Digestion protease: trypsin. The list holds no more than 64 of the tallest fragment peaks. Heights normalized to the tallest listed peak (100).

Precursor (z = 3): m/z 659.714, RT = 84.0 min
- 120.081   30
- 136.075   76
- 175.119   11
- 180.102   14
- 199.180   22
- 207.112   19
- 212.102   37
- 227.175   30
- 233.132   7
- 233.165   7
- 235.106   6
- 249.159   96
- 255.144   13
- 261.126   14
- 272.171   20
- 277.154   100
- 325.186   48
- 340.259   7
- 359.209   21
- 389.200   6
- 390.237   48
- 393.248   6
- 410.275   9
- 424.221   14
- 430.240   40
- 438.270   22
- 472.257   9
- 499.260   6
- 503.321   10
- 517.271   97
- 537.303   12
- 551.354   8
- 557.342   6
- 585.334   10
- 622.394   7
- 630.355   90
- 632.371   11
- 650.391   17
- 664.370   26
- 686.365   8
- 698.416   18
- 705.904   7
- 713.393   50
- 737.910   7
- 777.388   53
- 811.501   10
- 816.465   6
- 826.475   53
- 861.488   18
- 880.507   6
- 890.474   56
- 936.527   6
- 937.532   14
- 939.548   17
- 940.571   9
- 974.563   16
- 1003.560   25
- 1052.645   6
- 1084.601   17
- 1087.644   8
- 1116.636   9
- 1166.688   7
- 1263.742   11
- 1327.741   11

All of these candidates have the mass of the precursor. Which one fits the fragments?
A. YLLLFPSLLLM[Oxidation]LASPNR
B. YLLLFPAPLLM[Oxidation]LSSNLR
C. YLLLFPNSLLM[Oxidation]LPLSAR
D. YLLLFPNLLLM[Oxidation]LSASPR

Answer: D (YLLLFPNLLLM[Oxidation]LSASPR). Count of matched b and y ions: 8 for A, 8 for B, 11 for C and 22 for D.

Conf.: confident
Fragment ions: y1 (175.119), y2 (272.171), y3 (359.209), y3²⁺ (180.102), y4 (430.240), y5 (517.271), y6 (630.355), y7 (777.388), y7²⁺ (389.200), y8 (890.474), y9 (1003.560), y10 (1116.636), y12 (1327.741), y12²⁺ (664.370), y13²⁺ (737.910), b2 (277.154), b3 (390.237), b4 (503.321), b5 (650.391), b7 (861.488), b8 (974.563), b9 (1087.644), y2-NH3 (255.144), y4-NH3²⁺ (207.112), y5-H2O (499.260), y7-CH4SO (713.393), y8-CH4SO (826.475), y9-CH4SO (939.548), y10-CH4SO (1052.645), y11-CH4SO (1166.688), y12-CH4SO (1263.742), y13-CH4SO²⁺ (705.904), b5-H2O (632.371), a2 (249.159), a5 (622.394), int LL-CO (199.180), int PN (212.102), int LL (227.175), int LM[Oxidation]-CO (233.132), int LM[Oxidation] (261.126), int PNL (325.186), int LLL (340.259), int PNLL (438.270), int LFPN (472.257), int PNLLL (551.354), imm F (120.081), imm Y (136.075)